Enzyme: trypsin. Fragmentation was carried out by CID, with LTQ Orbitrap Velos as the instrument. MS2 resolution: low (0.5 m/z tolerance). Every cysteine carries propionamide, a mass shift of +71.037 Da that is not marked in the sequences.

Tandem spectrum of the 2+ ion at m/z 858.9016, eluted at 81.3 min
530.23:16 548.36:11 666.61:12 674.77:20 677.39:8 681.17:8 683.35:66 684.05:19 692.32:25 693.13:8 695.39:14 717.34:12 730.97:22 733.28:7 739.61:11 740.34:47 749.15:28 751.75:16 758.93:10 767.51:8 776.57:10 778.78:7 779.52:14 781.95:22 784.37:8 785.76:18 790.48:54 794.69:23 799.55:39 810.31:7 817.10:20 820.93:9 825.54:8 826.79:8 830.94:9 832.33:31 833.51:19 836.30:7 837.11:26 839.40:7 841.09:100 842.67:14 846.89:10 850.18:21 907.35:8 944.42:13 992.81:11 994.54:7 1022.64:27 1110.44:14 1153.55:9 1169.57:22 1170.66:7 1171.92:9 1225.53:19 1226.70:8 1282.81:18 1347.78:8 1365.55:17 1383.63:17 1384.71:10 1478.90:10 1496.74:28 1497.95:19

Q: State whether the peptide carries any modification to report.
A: The answer is no.

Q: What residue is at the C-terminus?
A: T = threonine.

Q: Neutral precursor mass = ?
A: With 1.00728 as the proton mass, (m/z − 1.00728) × 2 = 1715.789 Da.

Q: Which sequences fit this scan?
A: {"EAFSLFDKDGDGTITT": "confident"}

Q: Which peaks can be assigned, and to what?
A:
b(13)-H2O++ 683.35
b(15)-H2O++ 790.48
b(15)++ 799.55
b(14) 1496.74
y(10) 1022.64
y(15)++ 794.69
y(11) 1169.57
parent-H2O++ 850.18
b(11) 1225.53
b(13) 1383.63
b(13)-H2O 1365.55
b(5)-H2O 530.23
b(10) 1110.44
y(8) 779.52
b(6) 695.39
b(5) 548.36
b(13) iso1 1384.71
y(14)++ 758.93
y(9) 907.35
b(6)-H2O 677.39
b(11) iso1 1226.70
b(7) 810.31
y(11) iso1 1170.66

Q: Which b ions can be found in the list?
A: b5, b6, b7, b10, b11, b13, b14 and b15.

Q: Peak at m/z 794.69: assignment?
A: The peak at m/z 794.69 is the ion y(15)++, which here means the last 15 residues (AFSLFDKDGDGTITT), charge 2+.